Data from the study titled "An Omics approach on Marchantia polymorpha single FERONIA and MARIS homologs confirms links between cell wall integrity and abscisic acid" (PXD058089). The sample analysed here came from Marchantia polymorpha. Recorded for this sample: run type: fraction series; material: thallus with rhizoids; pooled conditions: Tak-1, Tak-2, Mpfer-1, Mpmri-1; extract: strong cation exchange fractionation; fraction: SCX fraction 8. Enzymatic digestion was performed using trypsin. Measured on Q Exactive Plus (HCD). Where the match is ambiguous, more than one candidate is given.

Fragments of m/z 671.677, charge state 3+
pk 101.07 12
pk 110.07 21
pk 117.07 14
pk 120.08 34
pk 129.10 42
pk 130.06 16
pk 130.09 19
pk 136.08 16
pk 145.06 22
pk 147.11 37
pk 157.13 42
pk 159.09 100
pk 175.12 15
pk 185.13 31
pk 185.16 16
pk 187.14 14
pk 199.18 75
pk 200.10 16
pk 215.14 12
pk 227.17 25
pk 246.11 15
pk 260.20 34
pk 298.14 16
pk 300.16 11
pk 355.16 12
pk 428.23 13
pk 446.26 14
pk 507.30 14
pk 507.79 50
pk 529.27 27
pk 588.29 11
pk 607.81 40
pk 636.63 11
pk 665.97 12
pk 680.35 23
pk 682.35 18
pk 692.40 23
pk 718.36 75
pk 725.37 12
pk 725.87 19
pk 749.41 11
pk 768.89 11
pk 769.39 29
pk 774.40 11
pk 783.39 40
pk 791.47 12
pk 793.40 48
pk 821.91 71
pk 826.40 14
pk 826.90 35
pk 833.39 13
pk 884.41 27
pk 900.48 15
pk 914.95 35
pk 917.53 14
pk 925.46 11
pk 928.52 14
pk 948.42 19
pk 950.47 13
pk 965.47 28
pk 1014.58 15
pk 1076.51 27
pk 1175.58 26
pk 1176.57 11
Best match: LAWGPEAIVKDDPNFQGR
Estimated probability: 99%
Chemical formula: C91H137N25O27 | Share of listed intensity explained: 40% | Measured neutral mass: 2012.009 Da
Ions assigned:
159.09 immonium W
718.36 y6
821.91 y15²⁺
793.40 y14²⁺
157.13 a2
914.95 y16²⁺
120.08 immonium F
185.13 b2
1076.51 y9
1175.58 y10
680.35 y12²⁺
948.42 y8
298.14 int PEA
175.12 y1
950.47 y17²⁺
833.39 y7
428.23 b4
355.16 int GPEA
101.07 immonium Q
588.29 y10²⁺